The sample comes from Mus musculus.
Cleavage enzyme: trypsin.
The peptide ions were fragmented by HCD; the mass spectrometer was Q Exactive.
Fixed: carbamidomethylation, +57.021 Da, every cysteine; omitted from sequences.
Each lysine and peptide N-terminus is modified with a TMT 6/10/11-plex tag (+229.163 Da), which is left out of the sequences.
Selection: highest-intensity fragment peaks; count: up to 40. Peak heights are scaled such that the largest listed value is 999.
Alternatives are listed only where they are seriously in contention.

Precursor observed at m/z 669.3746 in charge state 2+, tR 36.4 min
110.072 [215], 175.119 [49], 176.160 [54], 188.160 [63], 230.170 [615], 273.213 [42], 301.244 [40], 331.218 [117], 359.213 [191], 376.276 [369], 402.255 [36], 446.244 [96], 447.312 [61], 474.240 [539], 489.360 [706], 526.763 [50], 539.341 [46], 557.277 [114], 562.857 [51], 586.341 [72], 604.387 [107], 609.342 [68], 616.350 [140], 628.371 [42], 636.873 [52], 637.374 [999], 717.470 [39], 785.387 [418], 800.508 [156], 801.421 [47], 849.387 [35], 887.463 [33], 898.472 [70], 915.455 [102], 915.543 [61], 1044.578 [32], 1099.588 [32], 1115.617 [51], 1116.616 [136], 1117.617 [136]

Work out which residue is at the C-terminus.
Lysine, K.

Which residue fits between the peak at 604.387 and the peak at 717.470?
The residue matching the gap of 113.083 is leucine or isoleucine (L/I), residue mass 113.084.

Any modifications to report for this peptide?
Yes, the peptide has oxidation on M3.

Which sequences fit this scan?
EDM[Oxidation]IDIK 99%

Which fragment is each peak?
230.17 intact tag; 331.22 a1; 359.21 b1; 376.28 y1; 446.24 a2; 474.24 b2; 489.36 y2; 557.28 b3-CH4SO; 604.39 y3; 637.37 p-CH4SO^2; 717.47 y4; 785.39 b5-CH4SO; 800.51 y5-CH4SO; 849.39 b5; 898.47 b6-CH4SO

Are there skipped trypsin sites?
Zero.

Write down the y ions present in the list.
y1, y2, y3 and y4.